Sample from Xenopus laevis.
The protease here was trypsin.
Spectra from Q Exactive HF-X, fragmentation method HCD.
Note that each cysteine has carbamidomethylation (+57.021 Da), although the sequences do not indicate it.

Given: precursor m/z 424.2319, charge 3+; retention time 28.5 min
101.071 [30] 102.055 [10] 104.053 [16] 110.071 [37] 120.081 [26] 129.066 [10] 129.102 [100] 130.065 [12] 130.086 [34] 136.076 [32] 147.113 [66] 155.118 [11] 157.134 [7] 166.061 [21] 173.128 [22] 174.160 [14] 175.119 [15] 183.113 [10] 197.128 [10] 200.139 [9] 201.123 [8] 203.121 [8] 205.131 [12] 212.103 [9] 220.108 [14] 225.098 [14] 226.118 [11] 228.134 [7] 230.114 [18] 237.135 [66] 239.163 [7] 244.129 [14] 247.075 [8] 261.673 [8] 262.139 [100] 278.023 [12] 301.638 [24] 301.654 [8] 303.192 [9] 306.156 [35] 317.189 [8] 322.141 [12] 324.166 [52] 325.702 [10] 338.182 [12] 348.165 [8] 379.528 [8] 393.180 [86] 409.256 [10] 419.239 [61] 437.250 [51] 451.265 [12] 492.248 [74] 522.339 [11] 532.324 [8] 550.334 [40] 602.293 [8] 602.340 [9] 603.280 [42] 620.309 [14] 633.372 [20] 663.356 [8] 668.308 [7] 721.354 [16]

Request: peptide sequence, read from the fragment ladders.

The precursor has m/z 424.2319 and charge 3+, which gives a neutral mass of 1269.674 Da.

y series, C-terminal end first, starting from the mass of water plus a proton (19.018):
y1 147.113: +128.095 = K
y2 262.139: +115.026 = D
y3 393.180: +131.041 = M
y4 492.248: +99.068 = V
y5 620.309: +128.061 = Q
y6 721.354: +101.045 = T
Final y -> MH+: 549.33 = residues not identified by this step

Starting from a proton (1.007), the b series reads from the N-terminus:
b2 237.135: +236.128 = maybe H + V; order not shown
b3 324.166: +87.031 = S
b4 437.250: +113.084 = L/I
b5 550.334: +113.084 = L/I

Sequence with mass gaps: (236.128 Da)SLLTQVMDK. Any L could be I.

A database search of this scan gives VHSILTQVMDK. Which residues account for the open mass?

236.128 Da is VH, whose residues add up to 236.127.
Whole peptide: calculated 1269.675 Da, measured 1269.674.

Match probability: 99%
Ions assigned:
101.071 imm Q
104.053 imm M
110.071 imm H
129.102 y1-H2O
130.086 y1-NH3
147.113 y1
173.128 internal SI-CO
183.113 internal SI-H2O
200.139 internal QV-CO
201.123 internal SI
212.103 internal TQ-H2O
225.098 internal HS
228.134 internal QV
230.114 internal TQ
237.135 b2
244.129 y2-H2O
247.075 internal MD
262.139 y2
301.654 y5-H2O^2+
306.156 b3-H2O
317.189 b6-H2O^2+
324.166 b3
338.182 internal HSI
393.180 y3
409.256 a4
419.239 b4-H2O
437.250 b4
451.265 internal HSIL
492.248 y4
522.339 a5
532.324 b5-H2O
550.334 b5
602.293 y5-H2O
603.280 y5-NH3
620.309 y5
633.372 b6-H2O
721.354 y6